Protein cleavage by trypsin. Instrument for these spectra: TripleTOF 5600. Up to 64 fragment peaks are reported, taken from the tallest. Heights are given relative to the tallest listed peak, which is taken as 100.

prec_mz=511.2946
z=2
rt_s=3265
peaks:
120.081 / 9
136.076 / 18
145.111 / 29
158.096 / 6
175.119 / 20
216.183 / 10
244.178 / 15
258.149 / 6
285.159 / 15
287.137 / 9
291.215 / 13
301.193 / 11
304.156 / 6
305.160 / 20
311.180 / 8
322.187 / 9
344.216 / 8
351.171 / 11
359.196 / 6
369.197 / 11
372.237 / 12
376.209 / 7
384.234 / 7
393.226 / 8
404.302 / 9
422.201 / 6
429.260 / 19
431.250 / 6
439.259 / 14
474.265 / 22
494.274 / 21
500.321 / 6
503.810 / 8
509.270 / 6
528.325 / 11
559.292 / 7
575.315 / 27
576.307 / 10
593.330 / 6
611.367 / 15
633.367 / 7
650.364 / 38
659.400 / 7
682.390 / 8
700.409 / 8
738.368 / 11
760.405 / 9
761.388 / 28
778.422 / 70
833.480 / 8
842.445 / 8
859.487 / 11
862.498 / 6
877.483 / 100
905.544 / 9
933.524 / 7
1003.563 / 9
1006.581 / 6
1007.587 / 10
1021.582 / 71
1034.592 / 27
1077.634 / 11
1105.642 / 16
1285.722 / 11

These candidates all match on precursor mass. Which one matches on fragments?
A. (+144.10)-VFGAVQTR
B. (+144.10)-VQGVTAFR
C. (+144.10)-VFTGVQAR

Chosen: B ((+144.10)-VQGVTAFR).

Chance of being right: 99%
Peak annotations: 120.081 is Imm-F, 145.111 is intact tag, 175.119 is y1, 216.183 is a1, 244.178 is b1, 305.160 is y2-NH3, 322.187 is y2, 372.237 is b2, 393.226 is y3, 429.260 is b3, 494.274 is y4, 528.325 is b4, 576.307 is y5-NH3, 611.367 is b5-H2O, 650.364 is y6, 700.409 is b6, 760.405 is y7-H2O, 761.388 is y7-NH3, 778.422 is y7